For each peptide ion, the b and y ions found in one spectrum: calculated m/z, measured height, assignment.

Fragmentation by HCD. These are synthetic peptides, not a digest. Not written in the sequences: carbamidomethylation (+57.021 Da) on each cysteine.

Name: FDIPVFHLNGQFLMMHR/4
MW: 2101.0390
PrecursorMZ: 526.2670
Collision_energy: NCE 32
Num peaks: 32
156.593 1 y2++
175.119 23 y1
222.113 1 y3++
263.103 62 b2
287.633 9 y4++
312.178 16 y2
344.175 7 y5++
376.187 6 b3
417.709 9 y6++
443.218 50 y3
461.897 1 y11+++
473.239 4 b4
510.249 2 y8++
510.920 5 y12+++
543.943 2 y13+++
567.271 2 y9++
570.795 1 b10++
574.259 100 y4
576.294 43 y14+++
623.813 4 y10++
687.343 47 y5
692.342 17 y11++
765.876 22 y12++
815.411 9 y13++
834.411 27 y6
856.435 4 b7
863.937 30 y14++
962.470 4 y7
1019.491 7 y8
1133.534 8 y9
1246.618 6 y10
1268.642 1 b11

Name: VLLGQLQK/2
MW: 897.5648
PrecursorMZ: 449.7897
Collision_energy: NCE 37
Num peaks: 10
147.113 21 y1
213.160 69 b2
275.171 44 y2
326.244 1 b3
343.713 1 y6++
388.255 55 y3
516.314 9 y4
573.336 85 y5
686.420 100 y6
799.504 19 y7

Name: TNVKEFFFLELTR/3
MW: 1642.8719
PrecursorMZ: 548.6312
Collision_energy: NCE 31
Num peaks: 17
175.119 22 y1
216.098 16 b2
276.167 13 y2
315.166 3 b3
316.192 7 y5++
360.190 5 b6++
389.251 40 y3
507.258 5 b8++
518.293 100 y4
572.304 10 b5
601.316 4 y9++
631.377 76 y5
665.364 6 y10++
719.372 18 b6
778.446 24 y6
866.441 29 b7
1013.509 22 b8

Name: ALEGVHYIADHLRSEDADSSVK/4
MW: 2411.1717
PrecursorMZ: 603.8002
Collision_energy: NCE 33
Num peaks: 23
147.113 36 y1
185.128 40 b2
246.181 10 y2
314.171 3 b3
420.245 22 y4
547.260 4 y10++
603.802 53 y11++
606.309 10 y6
607.320 8 b6
648.313 53 y17+++
672.331 39 y12++
681.336 14 y18+++
700.343 52 y19+++
721.336 4 y7
729.845 10 y13++
743.357 100 y20+++
765.363 28 y14++
770.383 6 b7
781.052 27 y21+++
821.905 34 y15++
903.437 41 y16++
903.942 33 b16++
971.966 9 y17++